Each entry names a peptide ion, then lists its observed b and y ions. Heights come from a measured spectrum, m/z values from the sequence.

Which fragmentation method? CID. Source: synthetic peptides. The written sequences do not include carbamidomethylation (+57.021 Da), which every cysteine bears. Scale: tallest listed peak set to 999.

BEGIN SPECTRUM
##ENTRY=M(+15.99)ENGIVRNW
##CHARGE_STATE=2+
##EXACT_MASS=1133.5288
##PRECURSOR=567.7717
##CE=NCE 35
  205.097 : 109 (y1)
  277.085 : 189 (b2)
  319.140 : 146 (y2)
  344.200 : 2 (y5++)
  391.128 : 157 (b3)
  408.705 : 32 (b7++)
  429.733 : 36 (y7++)
  448.150 : 92 (b4)
  465.727 : 479 (b8++)
  475.241 : 999 (y3)
  494.254 : 12 (y8++)
  561.234 : 41 (b5)
  574.310 : 699 (y4)
  660.302 : 255 (b6)
  687.394 : 114 (y5)
  744.415 : 394 (y6)
  816.403 : 325 (b7)
  858.458 : 432 (y7)
  930.446 : 214 (b8)
  987.501 : 23 (y8)
END SPECTRUM

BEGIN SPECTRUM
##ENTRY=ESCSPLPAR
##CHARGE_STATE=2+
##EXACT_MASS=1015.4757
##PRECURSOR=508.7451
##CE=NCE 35
  175.119 : 54 (y1)
  217.082 : 36 (b2)
  246.156 : 23 (y2)
  277.176 : 27 (y5++)
  343.209 : 999 (y3)
  377.113 : 46 (b3)
  400.708 : 118 (y7++)
  444.224 : 53 (y8++)
  456.293 : 123 (y4)
  464.145 : 66 (b4)
  553.346 : 732 (y5)
  561.197 : 8 (b5)
  640.378 : 223 (y6)
  674.281 : 66 (b6)
  771.334 : 17 (b7)
  800.408 : 48 (y7)
  842.371 : 34 (b8)
  887.440 : 17 (y8)
END SPECTRUM

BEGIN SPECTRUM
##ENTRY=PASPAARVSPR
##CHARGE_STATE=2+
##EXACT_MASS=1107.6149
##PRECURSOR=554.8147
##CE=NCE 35
  169.097 : 258 (b2)
  175.119 : 258 (y1)
  256.129 : 661 (b3)
  272.172 : 273 (y2)
  326.182 : 34 (b7++)
  343.209 : 131 (y6++)
  353.182 : 38 (b4)
  359.204 : 265 (y3)
  378.727 : 29 (y7++)
  419.233 : 679 (b9++)
  424.219 : 74 (b5)
  427.254 : 999 (y8++)
  458.272 : 562 (y4)
  467.759 : 152 (b10++)
  470.770 : 900 (y9++)
  495.256 : 75 (b6)
  506.288 : 423 (y10++)
  614.373 : 100 (y5)
  651.357 : 450 (b7)
  685.410 : 76 (y6)
  750.426 : 239 (b8)
  756.448 : 46 (y7)
  837.458 : 998 (b9)
  853.500 : 249 (y8)
  934.510 : 210 (b10)
  940.532 : 84 (y9)
  1011.569 : 76 (y10)
END SPECTRUM

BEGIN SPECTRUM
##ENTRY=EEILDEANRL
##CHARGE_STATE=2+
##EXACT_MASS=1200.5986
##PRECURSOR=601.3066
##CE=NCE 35
  259.092 : 136 (b2)
  288.203 : 111 (y2)
  359.180 : 7 (y6++)
  372.177 : 182 (b3)
  402.246 : 361 (y3)
  415.722 : 81 (y7++)
  472.264 : 197 (y8++)
  473.283 : 619 (y4)
  485.261 : 117 (b4)
  535.759 : 654 (b9++)
  536.785 : 30 (y9++)
  717.353 : 999 (y6)
  729.330 : 75 (b6)
  800.367 : 67 (b7)
  830.437 : 486 (y7)
  914.410 : 34 (b8)
  943.521 : 194 (y8)
  1070.511 : 23 (b9)
  1072.563 : 3 (y9)
END SPECTRUM

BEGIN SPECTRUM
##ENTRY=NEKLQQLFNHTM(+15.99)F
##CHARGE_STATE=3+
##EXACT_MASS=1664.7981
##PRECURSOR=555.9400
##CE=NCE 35
  166.086 : 105 (y1)
  243.140 : 12 (b4++)
  244.093 : 54 (b2)
  276.118 : 19 (y4++)
  307.169 : 19 (b5++)
  313.122 : 69 (y2)
  333.139 : 8 (y5++)
  371.198 : 143 (b6++)
  372.188 : 34 (b3)
  406.673 : 74 (y6++)
  414.169 : 91 (y3)
  427.740 : 241 (b7++)
  463.215 : 81 (y7++)
  485.272 : 52 (b4)
  501.274 : 341 (b8++)
  527.245 : 233 (y8++)
  551.228 : 9 (y4)
  591.274 : 12 (y9++)
  613.330 : 58 (b5)
  626.825 : 49 (b10++)
  647.816 : 63 (y10++)
  665.271 : 169 (y5)
  677.349 : 159 (b11++)
  711.864 : 304 (y11++)
  741.389 : 172 (b6)
  750.867 : 999 (b12++)
  776.385 : 79 (y12++)
  812.340 : 410 (y6)
  854.473 : 42 (b7)
  925.424 : 91 (y7)
  1001.541 : 4 (b8)
  1053.482 : 14 (y8)
END SPECTRUM

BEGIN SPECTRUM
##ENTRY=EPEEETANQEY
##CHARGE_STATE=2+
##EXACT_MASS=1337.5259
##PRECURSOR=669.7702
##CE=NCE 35
  182.081 : 1 (y1)
  227.103 : 8 (b2)
  311.124 : 191 (y2)
  356.145 : 49 (b3)
  439.182 : 185 (y3)
  485.188 : 77 (b4)
  553.225 : 618 (y4)
  614.230 : 601 (b5)
  624.262 : 190 (y5)
  715.278 : 264 (b6)
  725.310 : 459 (y6)
  786.315 : 757 (b7)
  854.353 : 86 (y7)
  900.358 : 414 (b8)
  983.395 : 38 (y8)
  1028.417 : 727 (b9)
  1112.438 : 3 (y9)
  1157.459 : 999 (b10)
  1209.491 : 1 (y10)
END SPECTRUM

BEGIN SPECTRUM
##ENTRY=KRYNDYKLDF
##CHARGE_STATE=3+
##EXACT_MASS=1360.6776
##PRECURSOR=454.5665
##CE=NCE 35
  143.105 : 2 (b2++)
  166.086 : 611 (y1)
  224.637 : 7 (b3++)
  281.113 : 236 (y2)
  285.203 : 18 (b2)
  339.172 : 283 (b5++)
  343.181 : 51 (y5++)
  394.197 : 999 (y3)
  420.704 : 41 (b6++)
  484.751 : 87 (b7++)
  522.292 : 352 (y4)
  539.248 : 77 (y8++)
  541.293 : 218 (b8++)
  562.310 : 26 (b4)
  598.807 : 712 (b9++)
  617.299 : 221 (y9++)
  677.337 : 72 (b5)
  685.356 : 401 (y5)
  800.383 : 77 (y6)
  840.400 : 59 (b6)
  914.425 : 12 (y7)
  968.495 : 5 (b7)
  1077.489 : 3 (y8)
  1081.579 : 1 (b8)
END SPECTRUM

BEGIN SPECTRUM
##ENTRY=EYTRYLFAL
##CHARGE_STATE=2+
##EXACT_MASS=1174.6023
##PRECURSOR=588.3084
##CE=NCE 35
  203.139 : 158 (y2)
  275.635 : 6 (b4++)
  293.113 : 23 (b2)
  350.207 : 226 (y3)
  357.166 : 7 (b5++)
  391.732 : 5 (y6++)
  394.161 : 23 (b3)
  413.708 : 9 (b6++)
  442.255 : 13 (y7++)
  463.292 : 41 (y4)
  487.243 : 87 (b7++)
  522.761 : 999 (b8++)
  626.355 : 27 (y5)
  713.325 : 18 (b5)
  782.456 : 15 (y6)
  826.409 : 185 (b6)
  883.504 : 43 (y7)
  973.478 : 186 (b7)
  1044.515 : 104 (b8)
  1046.567 : 13 (y8)
END SPECTRUM

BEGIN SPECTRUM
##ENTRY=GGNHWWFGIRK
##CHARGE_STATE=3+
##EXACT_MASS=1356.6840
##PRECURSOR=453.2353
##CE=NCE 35
  147.113 : 13 (y1)
  152.111 : 2 (y2++)
  208.653 : 5 (y3++)
  229.093 : 24 (b3)
  237.163 : 86 (y4++)
  276.619 : 10 (b5++)
  303.214 : 45 (y2)
  310.698 : 257 (y5++)
  366.152 : 46 (b4)
  369.659 : 177 (b6++)
  403.737 : 53 (y6++)
  416.298 : 110 (y3)
  443.193 : 167 (b7++)
  473.319 : 999 (y4)
  496.777 : 165 (y7++)
  528.246 : 8 (b9++)
  552.231 : 82 (b5)
  565.306 : 189 (y8++)
  606.297 : 152 (b10++)
  620.388 : 456 (y5)
  622.328 : 162 (y9++)
  650.839 : 13 (y10++)
  738.311 : 205 (b6)
  806.467 : 27 (y6)
  885.379 : 29 (b7)
  942.401 : 10 (b8)
  992.547 : 10 (y7)
  1055.485 : 2 (b9)
END SPECTRUM

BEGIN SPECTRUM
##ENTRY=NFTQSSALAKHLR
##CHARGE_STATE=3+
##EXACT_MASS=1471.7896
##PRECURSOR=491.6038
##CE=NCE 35
  175.119 : 43 (y1)
  213.135 : 18 (y3++)
  262.119 : 205 (b2)
  277.182 : 14 (y4++)
  288.203 : 23 (y2)
  312.701 : 11 (y5++)
  363.166 : 27 (b3)
  369.243 : 23 (y6++)
  404.761 : 55 (y7++)
  425.262 : 55 (y3)
  448.277 : 121 (y8++)
  491.225 : 1 (b4)
  491.793 : 3 (y9++)
  553.357 : 88 (y4)
  555.823 : 268 (y10++)
  578.257 : 17 (b5)
  593.304 : 180 (b11++)
  606.346 : 999 (y11++)
  624.394 : 82 (y5)
  649.846 : 39 (b12++)
  665.289 : 4 (b6)
  679.881 : 73 (y12++)
  736.326 : 4 (b7)
  737.478 : 16 (y6)
  808.515 : 12 (y7)
  849.410 : 1 (b8)
  895.547 : 2 (y8)
  920.447 : 5 (b9)
  982.579 : 2 (y9)
  1048.542 : 2 (b10)
  1110.638 : 1 (y10)
  1211.686 : 1 (y11)
END SPECTRUM

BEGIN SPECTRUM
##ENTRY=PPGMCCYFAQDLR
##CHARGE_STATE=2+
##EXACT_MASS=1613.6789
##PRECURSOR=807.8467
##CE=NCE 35
  252.134 : 20 (b3)
  288.203 : 575 (y2)
  375.201 : 6 (y6++)
  383.175 : 29 (b4)
  403.230 : 39 (y3)
  531.289 : 30 (y4)
  543.205 : 53 (b5)
  602.326 : 125 (y5)
  616.763 : 51 (y9++)
  682.283 : 13 (y10++)
  703.236 : 37 (b6)
  749.394 : 185 (y6)
  759.320 : 857 (y12++)
  866.299 : 54 (b7)
  912.457 : 163 (y7)
  1013.368 : 89 (b8)
  1072.488 : 174 (y8)
  1084.405 : 78 (b9)
  1212.464 : 70 (b10)
  1232.519 : 112 (y9)
  1327.490 : 999 (b11)
  1363.559 : 21 (y10)
  1420.581 : 95 (y11)
  1440.574 : 50 (b12)
  1517.633 : 51 (y12)
END SPECTRUM